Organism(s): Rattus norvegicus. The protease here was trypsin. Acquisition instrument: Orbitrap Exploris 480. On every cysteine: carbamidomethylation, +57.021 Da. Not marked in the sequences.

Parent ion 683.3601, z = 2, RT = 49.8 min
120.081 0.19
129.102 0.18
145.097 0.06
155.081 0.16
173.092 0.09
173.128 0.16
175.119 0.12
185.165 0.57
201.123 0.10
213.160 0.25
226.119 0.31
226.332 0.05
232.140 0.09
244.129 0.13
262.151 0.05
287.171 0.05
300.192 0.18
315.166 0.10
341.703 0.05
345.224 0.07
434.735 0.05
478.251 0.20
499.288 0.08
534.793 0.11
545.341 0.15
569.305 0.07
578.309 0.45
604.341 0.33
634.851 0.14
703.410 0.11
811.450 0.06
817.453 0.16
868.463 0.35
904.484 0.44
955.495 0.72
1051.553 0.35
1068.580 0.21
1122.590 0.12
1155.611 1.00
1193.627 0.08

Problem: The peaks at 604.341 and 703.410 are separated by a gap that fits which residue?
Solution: For a gap of 99.069, the match is valine (V), with residue mass 99.068.

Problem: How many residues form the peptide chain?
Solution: 14 residues long.

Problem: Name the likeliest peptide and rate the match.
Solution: ATAAFSNVGTAISR (99%)

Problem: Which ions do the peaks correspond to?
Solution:
* 175.119 = y1
* 262.151 = y2
* 604.341 = y6
* 703.410 = y7
* 817.453 = y8
* 904.484 = y9
* 1051.553 = y10
* 1122.590 = y11
* 1193.627 = y12
* 173.092 = b2
* 244.129 = b3
* 315.166 = b4
* 155.081 = b2-H2O
* 226.119 = b3-H2O
* 145.097 = a2
* 287.171 = a4
* 120.081 = immonium F

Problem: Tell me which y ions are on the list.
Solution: y1, y2, y6, y7, y8, y9, y10, y11 and y12.

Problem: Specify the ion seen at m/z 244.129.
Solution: The annotation at m/z 244.129 is b3, which stands for the first 3 residues (ATA), charge 1+.

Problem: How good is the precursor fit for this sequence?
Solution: Against the calculated m/z of 683.3597, the error is +0.6 ppm.

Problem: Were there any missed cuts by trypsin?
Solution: Missed sites: 0.